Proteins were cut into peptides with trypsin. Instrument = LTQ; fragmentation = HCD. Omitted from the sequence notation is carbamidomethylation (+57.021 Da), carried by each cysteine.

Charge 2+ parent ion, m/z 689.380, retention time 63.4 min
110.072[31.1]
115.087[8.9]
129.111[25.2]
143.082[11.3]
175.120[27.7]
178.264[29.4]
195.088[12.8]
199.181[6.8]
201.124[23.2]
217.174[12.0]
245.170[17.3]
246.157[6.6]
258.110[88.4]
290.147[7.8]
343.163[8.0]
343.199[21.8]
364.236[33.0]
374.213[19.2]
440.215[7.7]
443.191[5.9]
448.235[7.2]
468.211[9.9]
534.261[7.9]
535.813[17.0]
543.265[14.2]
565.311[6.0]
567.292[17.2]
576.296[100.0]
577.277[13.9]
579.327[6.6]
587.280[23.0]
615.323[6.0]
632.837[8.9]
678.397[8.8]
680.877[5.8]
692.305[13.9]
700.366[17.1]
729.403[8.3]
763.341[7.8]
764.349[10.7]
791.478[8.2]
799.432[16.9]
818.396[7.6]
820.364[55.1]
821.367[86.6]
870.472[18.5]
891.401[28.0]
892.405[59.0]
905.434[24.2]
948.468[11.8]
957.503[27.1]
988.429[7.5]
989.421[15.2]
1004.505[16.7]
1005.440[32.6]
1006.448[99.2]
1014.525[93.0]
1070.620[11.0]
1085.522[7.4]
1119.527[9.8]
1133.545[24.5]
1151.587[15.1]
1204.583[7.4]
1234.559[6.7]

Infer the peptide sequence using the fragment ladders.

Precursor at m/z 689.380 and 2+, hence neutral mass 1376.745 Da.

y series from the C-terminal end, starting value H2O + H+ (19.018):
y1 175.120: +156.102 = R
y2 290.147: +115.027 = D
y(n) 587.280: +297.133 = a stretch that the mass alone does not identify
y(n) 700.366: +113.086 = L/I
y(n) 799.432: +99.066 = V
y(n) 870.472: +71.040 = A
y(n) 957.503: +87.031 = S
y(n) 1014.525: +57.022 = G
y(n) 1151.587: +137.062 = H
Remaining mass between the last y ion and MH+: 226.17 = tentatively L/I + L/I

We read the b series from the N-terminus, starting from a proton (1.007):
b(n) 364.236: +363.229 = a stretch that the mass alone does not identify
b(n) 579.327: +215.091 = perhaps N + T, or Q + S (order unknown)
b(n) 678.397: +99.070 = V
b(n) 791.478: +113.081 = L/I

What the steps support is <gap 226.17>HGSAVL<gap 297.133>DR; they leave the rest open. I and L are not distinguished.

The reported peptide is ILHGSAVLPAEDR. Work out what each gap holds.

IL weighs 226.168, for the gap of 226.17.
PAE weighs 297.132, for the gap of 297.133.
Its calculated mass is 1376.741 Da, and the precursor gives 1376.745.

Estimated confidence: firm, 99%
Fragment assignments:
110.072 imm(H)
175.120 y(1)
199.181 a(2)
290.147 y(2)
364.236 b(3)
567.292 y(11)-H2O²⁺
576.296 y(11)²⁺
579.327 b(6)
587.280 y(5)
632.837 y(12)²⁺
678.397 b(7)
700.366 y(6)
791.478 b(8)
799.432 y(7)
870.472 y(8)
957.503 y(9)
1014.525 y(10)
1151.587 y(11)
Probable co-eluting peptide: AADINAGADEMAAR (2+), giving b(2) 143.082, y(2) 246.157, b(3) 258.110, y(4) 448.235, y(5) 577.277, y(6) 692.305, y(7) 763.341, y(8) 820.364, y(9) 891.401, y(10) 1005.440